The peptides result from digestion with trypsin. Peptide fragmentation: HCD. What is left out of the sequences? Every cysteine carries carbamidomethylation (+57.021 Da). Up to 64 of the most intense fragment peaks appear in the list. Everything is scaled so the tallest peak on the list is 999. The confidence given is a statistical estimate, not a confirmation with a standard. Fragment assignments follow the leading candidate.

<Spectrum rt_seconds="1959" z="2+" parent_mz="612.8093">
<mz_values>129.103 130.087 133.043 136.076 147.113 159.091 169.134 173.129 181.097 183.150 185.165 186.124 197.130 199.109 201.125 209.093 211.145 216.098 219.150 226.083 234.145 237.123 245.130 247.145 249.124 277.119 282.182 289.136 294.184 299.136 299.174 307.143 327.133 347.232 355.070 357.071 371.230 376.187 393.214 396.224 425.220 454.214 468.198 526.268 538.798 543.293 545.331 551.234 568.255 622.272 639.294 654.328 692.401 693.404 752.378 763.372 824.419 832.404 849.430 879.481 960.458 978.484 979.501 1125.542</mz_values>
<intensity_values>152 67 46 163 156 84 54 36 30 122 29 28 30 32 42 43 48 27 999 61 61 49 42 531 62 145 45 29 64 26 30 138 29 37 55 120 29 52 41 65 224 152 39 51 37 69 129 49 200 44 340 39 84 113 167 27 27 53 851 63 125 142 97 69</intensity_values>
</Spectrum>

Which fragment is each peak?
| m/z | ion |
|---|---|
| 147.113 | y1 +K |
| 307.143 | y2 +C |
| 454.214 | y3 +F |
| 568.255 | y4 +N |
| 639.294 | y5 +A |
| 752.378 | y6 +L |
| 849.430 | y7 +P |
| 425.220 | y7 2+ |
| 978.484 | y8 +E |
| 1125.542 | y9 +F |
| 247.145 | b2 +VF |
| 376.187 | b3 +E |
| 129.103 | y1-H2O |
| 130.087 | y1-NH3 |
| 551.234 | y4-NH3 |
| 622.272 | y5-NH3 |
| 832.404 | y7-NH3 |
| 960.458 | y8-H2O |
| 219.150 | a2 |
| 183.150 | PL-CO internal |
| 211.145 | PL internal |
| 249.124 | FE-CO internal |
| 277.119 | FE internal |
| 282.182 | PLA internal |
| 299.174 | LAN internal |
| 396.224 | PLAN internal |
| 543.293 | PLANF internal |
| 133.043 | immonium C(cam) |

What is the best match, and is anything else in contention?
VFEPLANFCK, confident, 99%

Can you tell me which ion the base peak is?
m/z 219.150 is labelled a2, which refers to the first 2 residues (VF), charge 1+, minus CO.

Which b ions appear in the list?
b2 and b3.

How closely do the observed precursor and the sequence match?
Compared with the calculated m/z (612.8077), the error amounts to +2.6 ppm.

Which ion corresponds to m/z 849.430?
That's y7 at m/z 849.430, in other words the last 7 residues (PLANFCK), charge 1+.